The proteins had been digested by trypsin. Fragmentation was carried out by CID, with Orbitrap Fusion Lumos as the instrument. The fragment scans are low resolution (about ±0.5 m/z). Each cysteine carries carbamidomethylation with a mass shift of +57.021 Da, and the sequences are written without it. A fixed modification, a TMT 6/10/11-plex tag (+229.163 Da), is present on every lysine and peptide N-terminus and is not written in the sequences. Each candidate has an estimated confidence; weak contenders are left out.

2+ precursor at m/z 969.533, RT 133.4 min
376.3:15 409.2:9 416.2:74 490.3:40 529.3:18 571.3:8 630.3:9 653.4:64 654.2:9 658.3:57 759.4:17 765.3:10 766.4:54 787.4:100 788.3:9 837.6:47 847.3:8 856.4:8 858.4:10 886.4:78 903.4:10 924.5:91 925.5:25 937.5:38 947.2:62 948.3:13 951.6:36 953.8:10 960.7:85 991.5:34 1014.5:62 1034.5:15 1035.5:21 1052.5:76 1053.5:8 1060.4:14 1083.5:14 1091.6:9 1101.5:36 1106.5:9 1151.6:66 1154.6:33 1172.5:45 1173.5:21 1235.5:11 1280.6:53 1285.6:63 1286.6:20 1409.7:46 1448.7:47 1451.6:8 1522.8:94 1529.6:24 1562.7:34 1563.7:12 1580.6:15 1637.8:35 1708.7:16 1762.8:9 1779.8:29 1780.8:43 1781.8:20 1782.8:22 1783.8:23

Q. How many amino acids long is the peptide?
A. Residues: 13.

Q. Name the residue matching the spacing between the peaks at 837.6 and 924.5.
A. Measured gap 86.9 versus residue mass 87.0: a match to serine (S).

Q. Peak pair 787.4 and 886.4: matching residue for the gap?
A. The interval measures 99.0 and matches valine (V), residue mass 99.1.

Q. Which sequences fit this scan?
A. ADLEEVQSALYNK (0.99)

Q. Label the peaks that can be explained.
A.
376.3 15 y1+
409.2 9 unassigned
416.2 74 b2+
490.3 40 y2+
529.3 18 b3+
571.3 8 unassigned
630.3 9 a4+
653.4 64 y3+
654.2 9 y3+ isotope
658.3 57 b4+
759.4 17 a5+
765.3 10 unassigned
766.4 54 y4+
787.4 100 b5+
788.3 9 b5+ isotope
837.6 47 y5+
847.3 8 unassigned
856.4 8 unassigned
858.4 10 a6+
886.4 78 b6+
903.4 10 unassigned
924.5 91 y6+
925.5 25 y6+ isotope
937.5 38 unassigned
947.2 62 unassigned
948.3 13 unassigned
951.6 36 unassigned
953.8 10 unassigned
960.7 85 precursor-H2O++
991.5 34 unassigned
1014.5 62 b7+
1034.5 15 y7-H2O+
1035.5 21 y7-NH3+
1052.5 76 y7+
1053.5 8 y7+ isotope
1060.4 14 unassigned
1083.5 14 b8-H2O+
1091.6 9 unassigned
1101.5 36 b8+
1106.5 9 unassigned
1151.6 66 y8+
1154.6 33 b9-H2O+
1172.5 45 b9+
1173.5 21 b9+ isotope
1235.5 11 unassigned
1280.6 53 y9+
1285.6 63 b10+
1286.6 20 b10+ isotope
1409.7 46 y10+
1448.7 47 b11+
1451.6 8 unassigned
1522.8 94 y11+
1529.6 24 unassigned
1562.7 34 b12+
1563.7 12 b12+ isotope
1580.6 15 unassigned
1637.8 35 y12+
1708.7 16 unassigned
1762.8 9 unassigned
1779.8 29 unassigned
1780.8 43 unassigned
1781.8 20 unassigned
1782.8 22 unassigned
1783.8 23 unassigned

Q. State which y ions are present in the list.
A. y1, y2, y3, y4, y5, y6, y7, y8, y9, y10, y11 and y12.

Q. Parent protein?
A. Kinesin-like protein KIF15 (KIF15, Q9NS87), residues 1268 to 1280.

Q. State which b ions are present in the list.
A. b2, b3, b4, b5, b6, b7, b8, b9, b10, b11 and b12.

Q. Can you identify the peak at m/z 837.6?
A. The signal at m/z 837.6 is annotated y5+: the last 5 residues (ALYNK), charge 1+.